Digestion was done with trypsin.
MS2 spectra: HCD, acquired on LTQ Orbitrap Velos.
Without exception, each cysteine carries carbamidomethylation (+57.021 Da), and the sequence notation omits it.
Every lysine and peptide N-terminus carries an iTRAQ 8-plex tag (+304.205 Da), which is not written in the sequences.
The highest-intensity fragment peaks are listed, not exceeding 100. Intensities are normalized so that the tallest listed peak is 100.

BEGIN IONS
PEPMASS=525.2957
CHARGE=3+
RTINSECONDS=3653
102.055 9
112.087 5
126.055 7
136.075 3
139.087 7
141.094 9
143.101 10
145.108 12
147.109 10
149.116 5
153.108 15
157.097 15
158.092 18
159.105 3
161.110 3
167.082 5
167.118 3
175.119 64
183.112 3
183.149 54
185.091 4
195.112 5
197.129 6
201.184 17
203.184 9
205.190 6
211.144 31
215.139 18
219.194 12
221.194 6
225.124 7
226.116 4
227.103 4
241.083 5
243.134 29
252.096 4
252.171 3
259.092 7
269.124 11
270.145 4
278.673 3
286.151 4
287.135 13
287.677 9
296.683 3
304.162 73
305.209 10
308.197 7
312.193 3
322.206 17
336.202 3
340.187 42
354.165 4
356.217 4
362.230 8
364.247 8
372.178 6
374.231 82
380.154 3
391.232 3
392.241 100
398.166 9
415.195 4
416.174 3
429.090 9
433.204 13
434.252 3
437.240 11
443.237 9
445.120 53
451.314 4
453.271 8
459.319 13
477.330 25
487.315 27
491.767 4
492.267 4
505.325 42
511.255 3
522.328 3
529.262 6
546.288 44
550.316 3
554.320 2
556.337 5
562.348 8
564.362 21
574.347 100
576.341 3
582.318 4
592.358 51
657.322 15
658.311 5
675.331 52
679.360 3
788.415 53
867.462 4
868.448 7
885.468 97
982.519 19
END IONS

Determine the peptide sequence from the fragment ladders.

The 3+ precursor at m/z 525.2957 corresponds to a neutral mass of 1572.865 Da.

Start at 19.018 (water plus a proton) and follow the y series from the C-terminus:
y1 175.119: +156.101 = R
y2 304.162: +129.043 = E
y3 433.204: +129.042 = E
y4 546.288: +113.084 = L/I
y5 675.331: +129.043 = E
y6 788.415: +113.084 = L/I
y7 885.468: +97.053 = P
y8 982.519: +97.051 = P
Gap between the last y ion and the whole peptide (MH+): 591.35 = a gap (could be M + R, after taking off the terminal +304.21, in either order)

b series (read from the N-terminus; start 1.007, a proton):
b1 392.241: +391.234 = S with the terminal +304.21
b2 505.325: +113.084 = L/I
b3 592.358: +87.033 = S

The peptide assignment is SLSPPLELEER, for which the calculated mass is 1572.867 Da. The ladders do not distinguish L from I.

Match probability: 99%
Ions assigned: Imm-E = 102.055; Imm-R-NH3 = 112.087; int. SP-CO = 157.097; y1-NH3 = 158.092; int. SP-H2O = 167.082; int. PP-CO = 167.118; y1 = 175.119; int. PL-CO = 183.149; int. SP = 185.091; int. PP = 195.112; int. PL = 211.144; int. LE-CO = 215.139; int. LE-H2O = 225.124; int. EE-H2O = 241.083; int. LE = 243.134; int. EE = 259.092; y2-H2O = 286.151; y2-NH3 = 287.135; y2 = 304.162; intact tag = 305.209; int. PPL = 308.197; int. PLE = 340.187; int. ELE-H2O = 354.165; int. LEL = 356.217; a1 = 364.247; int. ELE = 372.178; b1 = 392.241; y3-H2O = 415.195; y3-NH3 = 416.174; y3 = 433.204; int. PPLE = 437.240; y7++ = 443.237; int. PLEL = 453.271; a2 = 477.330; b2-H2O = 487.315; y8++ = 491.767; y8++ iso1 = 492.267; b2 = 505.325; y4-NH3 = 529.262; y4 = 546.288; int. PPLEL = 550.316; a3 = 564.362; b3-H2O = 574.347; int. PLELE = 582.318; b3 = 592.358; y5-H2O = 657.322; y5 = 675.331; int. PPLELE = 679.360; y6 = 788.415; y7-H2O = 867.462; y7-NH3 = 868.448; y7 = 885.468; y8 = 982.519